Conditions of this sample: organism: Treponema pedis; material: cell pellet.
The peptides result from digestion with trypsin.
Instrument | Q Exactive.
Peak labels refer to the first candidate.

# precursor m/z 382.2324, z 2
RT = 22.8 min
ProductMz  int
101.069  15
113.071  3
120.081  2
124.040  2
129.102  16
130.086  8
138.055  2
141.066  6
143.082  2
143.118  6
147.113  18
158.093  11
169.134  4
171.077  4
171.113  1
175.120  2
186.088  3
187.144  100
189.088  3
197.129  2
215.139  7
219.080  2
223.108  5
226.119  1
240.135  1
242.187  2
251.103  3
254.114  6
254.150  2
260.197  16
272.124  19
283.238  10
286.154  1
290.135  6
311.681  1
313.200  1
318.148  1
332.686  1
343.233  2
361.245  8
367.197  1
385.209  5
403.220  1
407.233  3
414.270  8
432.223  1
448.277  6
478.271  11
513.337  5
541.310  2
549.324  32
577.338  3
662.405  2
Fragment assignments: 147.113 (y1+), 260.197 (y2+), 361.245 (y3+), 448.277 (y4+), 549.324 (y5+), 662.405 (y6+), 215.139 (b2+), 403.220 (b4+), 129.102 (y1-H2O+), 130.086 (y1-NH3+), 242.187 (y2-H2O+), 343.233 (y3-H2O+), 197.129 (b2-H2O+), 385.209 (b4-H2O+), 187.144 (a2+), 171.077 (internal TS-H2O), 189.088 (internal TS), 272.124 (internal TST-H2O), 290.135 (internal TST)
Plausible peptides:
1. TITSTLK	0.98
PTMs: none
Calculated monoisotopic mass: 762.4487 Da
Precursor error: +2.0 ppm
Matched intensity: 67%
Backbone bonds with an ion: 6 of 6
Observed mass: 762.450 Da